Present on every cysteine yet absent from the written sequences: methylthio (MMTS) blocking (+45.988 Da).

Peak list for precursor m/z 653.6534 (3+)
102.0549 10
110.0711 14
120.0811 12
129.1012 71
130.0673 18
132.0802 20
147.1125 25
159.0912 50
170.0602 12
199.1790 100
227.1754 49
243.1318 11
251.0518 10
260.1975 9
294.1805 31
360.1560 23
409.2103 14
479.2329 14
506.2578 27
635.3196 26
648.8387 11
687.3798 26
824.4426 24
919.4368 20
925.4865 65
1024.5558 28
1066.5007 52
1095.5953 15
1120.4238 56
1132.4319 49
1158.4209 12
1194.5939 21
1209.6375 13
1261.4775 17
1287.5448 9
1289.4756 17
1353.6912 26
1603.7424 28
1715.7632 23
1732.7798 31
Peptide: LLECTGSNAVTHANNQLK
Estimated confidence: confident, 99%
Alternatives: none found
Mods: only the fixed ones
Elemental formula: C80H135N25O28S2
Precursor mass error: +1.7 ppm
Matched intensity: 53%
Backbone bonds with an ion: 12 of 17
From protein: Defense protein 3 (frrs1, A0AAD8LLK1)
Position in protein: 103-120
Residues whose order the peaks leave open: C4-T5, A13-Q16
Labelled peaks: imm. E at 102.0549; imm. H at 110.0711; y1-H2O at 129.1012; y1 at 147.1125; a2 at 199.1790; b2 at 227.1754; CT internal at 251.0518; y2 at 260.1975; y12++ at 648.8387; y6 at 687.3798; y7 at 824.4426; y8 at 925.4865; y9 at 1024.5558; y10 at 1095.5953; y11 at 1209.6375; y13 at 1353.6912; y15 at 1603.7424; y16-NH3 at 1715.7632; y16 at 1732.7798

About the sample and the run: Biological source: Acipenser baerii. enzyme=trypsin. What were the spectra measured on? Orbitrap Exploris 480.